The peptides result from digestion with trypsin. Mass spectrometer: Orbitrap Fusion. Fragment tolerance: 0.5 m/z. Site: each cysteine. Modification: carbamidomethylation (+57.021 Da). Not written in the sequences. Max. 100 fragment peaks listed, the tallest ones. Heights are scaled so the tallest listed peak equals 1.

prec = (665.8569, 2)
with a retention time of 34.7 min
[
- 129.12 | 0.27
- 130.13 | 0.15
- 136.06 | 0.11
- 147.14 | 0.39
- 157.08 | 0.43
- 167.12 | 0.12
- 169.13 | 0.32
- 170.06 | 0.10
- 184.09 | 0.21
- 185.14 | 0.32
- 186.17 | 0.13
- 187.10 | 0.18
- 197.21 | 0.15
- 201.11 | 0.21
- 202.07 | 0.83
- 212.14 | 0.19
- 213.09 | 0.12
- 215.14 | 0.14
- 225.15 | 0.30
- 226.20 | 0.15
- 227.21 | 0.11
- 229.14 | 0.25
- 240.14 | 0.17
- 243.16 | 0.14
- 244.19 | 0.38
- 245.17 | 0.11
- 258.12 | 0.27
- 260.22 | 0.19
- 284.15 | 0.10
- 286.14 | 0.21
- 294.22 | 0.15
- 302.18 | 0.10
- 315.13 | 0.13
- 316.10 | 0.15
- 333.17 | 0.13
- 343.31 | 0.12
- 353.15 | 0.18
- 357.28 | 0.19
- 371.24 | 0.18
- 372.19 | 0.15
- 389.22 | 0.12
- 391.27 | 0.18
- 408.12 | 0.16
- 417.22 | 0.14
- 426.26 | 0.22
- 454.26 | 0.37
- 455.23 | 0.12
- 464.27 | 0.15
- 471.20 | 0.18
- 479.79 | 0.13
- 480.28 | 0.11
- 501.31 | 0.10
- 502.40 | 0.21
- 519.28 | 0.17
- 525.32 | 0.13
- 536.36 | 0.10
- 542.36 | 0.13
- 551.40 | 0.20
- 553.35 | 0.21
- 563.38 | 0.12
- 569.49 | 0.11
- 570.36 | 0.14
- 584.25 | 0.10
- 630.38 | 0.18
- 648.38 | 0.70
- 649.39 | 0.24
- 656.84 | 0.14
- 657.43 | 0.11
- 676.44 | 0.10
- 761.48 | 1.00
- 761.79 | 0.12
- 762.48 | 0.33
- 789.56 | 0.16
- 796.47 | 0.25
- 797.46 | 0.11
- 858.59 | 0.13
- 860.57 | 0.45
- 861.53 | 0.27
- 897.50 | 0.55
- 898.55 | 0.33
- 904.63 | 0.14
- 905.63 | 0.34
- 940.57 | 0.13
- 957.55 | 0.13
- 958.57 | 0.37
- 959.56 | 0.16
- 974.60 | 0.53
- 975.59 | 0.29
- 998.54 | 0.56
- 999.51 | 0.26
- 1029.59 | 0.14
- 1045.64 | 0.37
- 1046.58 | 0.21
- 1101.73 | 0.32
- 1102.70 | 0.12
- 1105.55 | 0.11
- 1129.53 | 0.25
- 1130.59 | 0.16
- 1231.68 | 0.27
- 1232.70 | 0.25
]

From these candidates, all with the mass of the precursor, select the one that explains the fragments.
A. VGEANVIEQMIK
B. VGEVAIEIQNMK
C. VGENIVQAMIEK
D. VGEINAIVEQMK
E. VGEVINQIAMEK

Option A. Series b and y, matched ions: 16 for A, 7 for B, 6 for C, 7 for D and 6 for E.

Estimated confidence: 99%
Annotated peaks:
129.12: a(2) or y(1)-H2O
147.14: y(1)
157.08: b(2)
258.12: a(3)
260.22: y(2)
286.14: b(3)
357.28: b(4)
391.27: y(3)
454.26: b(5)-NH3
455.23: b(5)-NH3 13C
471.20: b(5)
501.31: y(4)-H2O
519.28: y(4)
553.35: b(6)-NH3
570.36: b(6)
630.38: y(5)-H2O
648.38: y(5)
649.39: y(5) 13C
656.84: precursor-H2O^2
761.48: y(6)
860.57: y(7)
861.53: y(7) 13C
940.57: b(9)
957.55: y(8)-NH3
974.60: y(8)
975.59: y(8) 13C
1045.64: y(9)
1046.58: y(9) 13C
1231.68: y(11)
1232.70: y(11) 13C